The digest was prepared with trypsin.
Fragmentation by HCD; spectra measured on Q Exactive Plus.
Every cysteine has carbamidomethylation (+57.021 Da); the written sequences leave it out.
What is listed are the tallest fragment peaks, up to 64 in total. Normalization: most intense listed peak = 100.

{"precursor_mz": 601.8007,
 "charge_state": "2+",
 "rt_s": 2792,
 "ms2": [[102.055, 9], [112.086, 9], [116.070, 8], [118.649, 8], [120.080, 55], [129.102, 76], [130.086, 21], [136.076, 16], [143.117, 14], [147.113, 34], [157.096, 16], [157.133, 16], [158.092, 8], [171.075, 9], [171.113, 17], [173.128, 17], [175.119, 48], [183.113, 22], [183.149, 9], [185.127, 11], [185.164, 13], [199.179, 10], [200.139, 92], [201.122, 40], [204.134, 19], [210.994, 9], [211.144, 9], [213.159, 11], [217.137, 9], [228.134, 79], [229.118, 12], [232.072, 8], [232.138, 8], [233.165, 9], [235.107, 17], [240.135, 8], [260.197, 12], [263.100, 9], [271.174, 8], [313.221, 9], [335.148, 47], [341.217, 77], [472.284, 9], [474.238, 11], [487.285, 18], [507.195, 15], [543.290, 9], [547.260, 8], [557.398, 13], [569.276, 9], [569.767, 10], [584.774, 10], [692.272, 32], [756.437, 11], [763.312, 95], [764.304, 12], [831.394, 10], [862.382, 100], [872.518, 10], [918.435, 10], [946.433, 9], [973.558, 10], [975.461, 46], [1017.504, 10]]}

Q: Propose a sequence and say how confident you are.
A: NLLVANAGDCR
Reliability: 0.99

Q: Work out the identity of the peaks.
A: 112.086 -> R-NH3 immonium; 143.117 -> internal-VA-CO; 158.092 -> y1-NH3+; 171.113 -> internal-VA; 175.119 -> y1+; 185.164 -> internal-LV-CO; 200.139 -> a2+; 213.159 -> internal-LV; 228.134 -> b2+; 313.221 -> a3+; 335.148 -> y2+; 341.217 -> b3+; 507.195 -> y4+; 692.272 -> y6+; 763.312 -> y7+; 862.382 -> y8+; 975.461 -> y9+

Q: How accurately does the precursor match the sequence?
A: Theory gives m/z 601.8010; the error is then -0.4 ppm.

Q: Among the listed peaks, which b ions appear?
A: b2 and b3.

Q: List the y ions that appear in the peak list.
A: y1, y2, y4, y6, y7, y8 and y9.